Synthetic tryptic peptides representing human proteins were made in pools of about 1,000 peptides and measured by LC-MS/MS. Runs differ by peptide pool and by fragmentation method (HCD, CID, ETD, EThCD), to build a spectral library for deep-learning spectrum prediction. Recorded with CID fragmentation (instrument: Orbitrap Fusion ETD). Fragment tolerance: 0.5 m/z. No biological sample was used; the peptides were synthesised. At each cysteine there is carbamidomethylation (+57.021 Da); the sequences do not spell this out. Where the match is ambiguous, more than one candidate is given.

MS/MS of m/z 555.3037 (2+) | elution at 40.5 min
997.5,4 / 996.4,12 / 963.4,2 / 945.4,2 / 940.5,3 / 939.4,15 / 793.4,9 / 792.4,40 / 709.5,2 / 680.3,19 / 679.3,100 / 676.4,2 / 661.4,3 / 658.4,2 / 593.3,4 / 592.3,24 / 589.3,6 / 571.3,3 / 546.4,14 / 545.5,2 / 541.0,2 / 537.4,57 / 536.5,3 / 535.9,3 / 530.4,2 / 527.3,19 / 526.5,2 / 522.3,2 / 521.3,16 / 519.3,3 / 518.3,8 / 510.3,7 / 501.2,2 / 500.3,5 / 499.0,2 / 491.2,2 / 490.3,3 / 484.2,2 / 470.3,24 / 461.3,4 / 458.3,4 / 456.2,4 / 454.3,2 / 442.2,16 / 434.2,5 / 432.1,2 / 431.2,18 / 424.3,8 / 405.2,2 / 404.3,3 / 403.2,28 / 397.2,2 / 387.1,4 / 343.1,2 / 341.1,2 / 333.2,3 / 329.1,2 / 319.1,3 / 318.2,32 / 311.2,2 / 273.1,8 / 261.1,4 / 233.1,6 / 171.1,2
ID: LGFISASTWK (confident)
Modified residues: none
Formula: C53H80N12O14
Precursor error: +1.0 ppm
Explained intensity: 69%
Bond coverage: 9 of 9
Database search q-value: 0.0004
Specificity: one end was not made by the enzyme
Residues whose order the peaks leave open: none
Identified fragments:
  171.1 b2
  318.2 b3
  333.2 y2
  403.2 a4
  431.2 b4
  432.1 b4+i
  434.2 y3
  470.3 y8^2
  500.3 b5-H2O
  518.3 b5
  519.3 b5+i
  521.3 y4
  522.3 y4+i
  546.4 parent-H2O^2
  571.3 b6-H2O
  589.3 b6
  592.3 y5
  593.3 y5+i
  661.4 y6-H2O
  676.4 b7
  679.3 y6
  680.3 y6+i
  792.4 y7
  793.4 y7+i
  939.4 y8
  940.5 y8+i
  945.4 b9-H2O
  963.4 b9
  996.4 y9
  997.5 y9+i